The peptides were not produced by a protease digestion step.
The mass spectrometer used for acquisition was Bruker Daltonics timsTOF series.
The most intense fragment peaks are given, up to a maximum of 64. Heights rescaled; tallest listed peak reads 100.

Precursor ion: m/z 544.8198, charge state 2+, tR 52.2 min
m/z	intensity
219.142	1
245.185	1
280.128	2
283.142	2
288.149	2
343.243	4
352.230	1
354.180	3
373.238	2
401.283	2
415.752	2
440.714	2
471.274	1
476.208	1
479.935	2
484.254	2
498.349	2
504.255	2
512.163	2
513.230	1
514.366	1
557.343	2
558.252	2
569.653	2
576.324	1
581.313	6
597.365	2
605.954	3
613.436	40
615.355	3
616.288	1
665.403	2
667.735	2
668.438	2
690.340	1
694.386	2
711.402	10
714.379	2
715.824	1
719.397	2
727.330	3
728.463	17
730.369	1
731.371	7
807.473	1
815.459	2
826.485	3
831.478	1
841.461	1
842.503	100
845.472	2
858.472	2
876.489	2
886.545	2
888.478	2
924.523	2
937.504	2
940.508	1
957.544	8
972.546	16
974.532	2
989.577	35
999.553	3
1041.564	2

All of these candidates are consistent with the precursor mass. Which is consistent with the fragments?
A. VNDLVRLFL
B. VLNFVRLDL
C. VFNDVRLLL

The answer is C. How many b and y ions match? 2 for A, 4 for B and 9 for C.

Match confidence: secure, 99%
Matched peaks: 245.185 (y2), 514.366 (y4), 613.436 (y5), 728.463 (y6), 842.503 (y7), 989.577 (y8), 476.208 (b4), 731.371 (b6), 957.544 (b8), 972.546 (y8-NH3), 558.252 (b5-NH3), 940.508 (b8-NH3)